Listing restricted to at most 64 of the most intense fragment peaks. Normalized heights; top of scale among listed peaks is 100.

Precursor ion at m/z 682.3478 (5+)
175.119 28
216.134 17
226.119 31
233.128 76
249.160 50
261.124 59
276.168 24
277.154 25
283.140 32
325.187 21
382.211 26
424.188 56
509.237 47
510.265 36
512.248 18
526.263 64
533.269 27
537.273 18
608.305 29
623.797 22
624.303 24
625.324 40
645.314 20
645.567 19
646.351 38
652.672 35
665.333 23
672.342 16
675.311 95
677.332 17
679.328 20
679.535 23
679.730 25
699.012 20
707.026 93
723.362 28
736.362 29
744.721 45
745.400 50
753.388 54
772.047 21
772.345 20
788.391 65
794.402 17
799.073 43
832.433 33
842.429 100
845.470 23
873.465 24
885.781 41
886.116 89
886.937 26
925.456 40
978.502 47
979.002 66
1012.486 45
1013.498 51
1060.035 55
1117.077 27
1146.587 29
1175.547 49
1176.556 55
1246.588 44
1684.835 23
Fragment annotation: 175.119 y(1) +R, 512.248 y(4) +SSY, 675.311 y(5) +Y, 788.391 y(6) +I, 925.456 y(7) +H, 1012.486 y(8) +S, 1175.547 y(9) +Y, 1246.588 y(10) +A, 623.797 y(10)(2+), 842.429 y(14)(2+), 978.502 y(17)(2+) +GSK, 652.672 y(17)(3+), 1060.035 y(18)(2+) +Y, 707.026 y(18)(3+), 744.721 y(19)(3+) +L, 799.073 y(20)(3+) +Y, 885.781 y(22)(3+) +PY, 526.263 b(5), 753.388 b(7) +VQ, 1013.498 b(9) +PY, 1117.077 b(20)(2+), 226.119 b(2)-H2O, 509.237 b(5)-NH3, 608.305 b(6)-NH3, 736.362 b(7)-NH3, 832.433 b(8)-H2O, 216.134 a(2), 233.128 internal PY-CO, 249.160 internal YL-CO, 261.124 internal PY, 277.154 internal YL, 283.140 internal PAN, 325.187 internal VQP, 382.211 internal PANV, 424.188 internal PYY, 510.265 internal PANVQ, 537.273 internal PYYL, 624.303 y(10)(2+) M+1, 886.116 y(22)(3+) M+1, 979.002 y(17)(2+) M+1, 1176.556 y(9) M+1
Interpretation: DKPANVQPYYLYGSKPLNIAYSHIYSSYR (99%)
PTMs: none
Molecular formula: C159H231N39O45
Precursor error: +1.2 ppm
Matched intensity: 77%
Source protein: Cytoplasmic FMR1-interacting protein 2 (Cyfip2, Q5SQX6)
Position in protein: 877-905
Taxon: Mus musculus
Measured neutral mass: 3406.703 Da

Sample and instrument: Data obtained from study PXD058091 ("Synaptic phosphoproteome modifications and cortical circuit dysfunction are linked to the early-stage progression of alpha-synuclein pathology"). The sample is from Mus musculus. Experimental condition: strain: C57; material: sensorimotor cortex homogenate; treatment: alpha-synuclein preformed fibrils; time: 3 months post-injection; extract: phosphopeptide enrichment (PolyMAC). Protein digestion was performed with trypsin. MS instrument: Orbitrap Fusion Lumos | fragmentation: HCD.